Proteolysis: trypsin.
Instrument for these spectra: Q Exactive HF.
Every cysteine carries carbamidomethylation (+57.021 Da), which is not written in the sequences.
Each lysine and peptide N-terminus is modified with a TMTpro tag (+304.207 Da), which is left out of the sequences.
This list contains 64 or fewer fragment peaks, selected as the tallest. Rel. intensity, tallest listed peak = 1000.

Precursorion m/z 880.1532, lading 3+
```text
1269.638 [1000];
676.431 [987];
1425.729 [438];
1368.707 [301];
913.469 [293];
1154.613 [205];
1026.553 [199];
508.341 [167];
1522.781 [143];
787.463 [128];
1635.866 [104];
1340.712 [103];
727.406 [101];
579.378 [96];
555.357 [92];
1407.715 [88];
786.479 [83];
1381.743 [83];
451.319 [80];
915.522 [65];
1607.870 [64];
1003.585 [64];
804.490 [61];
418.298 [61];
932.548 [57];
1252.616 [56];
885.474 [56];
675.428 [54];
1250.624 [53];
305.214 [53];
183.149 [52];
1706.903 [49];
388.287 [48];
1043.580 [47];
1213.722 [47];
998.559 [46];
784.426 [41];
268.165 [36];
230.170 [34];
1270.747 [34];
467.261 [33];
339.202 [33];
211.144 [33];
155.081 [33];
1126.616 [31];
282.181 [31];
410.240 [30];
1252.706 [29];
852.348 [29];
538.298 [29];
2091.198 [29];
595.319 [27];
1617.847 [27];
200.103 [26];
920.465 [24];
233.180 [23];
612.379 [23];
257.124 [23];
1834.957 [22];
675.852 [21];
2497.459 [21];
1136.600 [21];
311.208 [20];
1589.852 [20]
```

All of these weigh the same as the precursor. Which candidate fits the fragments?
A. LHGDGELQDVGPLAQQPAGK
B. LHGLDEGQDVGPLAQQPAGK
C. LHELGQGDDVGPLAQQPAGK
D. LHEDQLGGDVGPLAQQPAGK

Answer: A

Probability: 0.99
Assignments: 1269.64 b9; 676.43 y4; 1425.73 b11; 1368.71 b10; 913.47 b6; 1154.61 b8; 1026.55 b7; 508.34 y2; 1522.78 b12; 787.46 y5-NH3; 1635.87 b13; 1340.71 a10; 727.41 b4; 579.38 y3; 555.36 b2; 1407.72 b11-H2O; 451.32 y1; 915.52 y6-NH3; 1607.87 a13; 1003.59 y7; 804.49 y5; 418.30 b1; 932.55 y6; 1252.62 b9-NH3; 885.47 a6; 305.21 tag ion; 183.15 PL-CO internal; 1706.90 b14; 1213.72 y9; 998.56 a7; 784.43 b5; 268.17 GPL internal; 1270.75 y10; 339.20 GPLA internal; 211.14 PL internal; 155.08 GP internal; 1126.62 a8; 282.18 PLA internal; 410.24 PLAQ internal; 538.30 PLAQQ internal; 1617.85 b13-H2O; 200.10 AQ internal; 612.38 b3; 257.12 QQ internal; 1834.96 b15; 675.85 b10-H2O²⁺; 1136.60 b8-H2O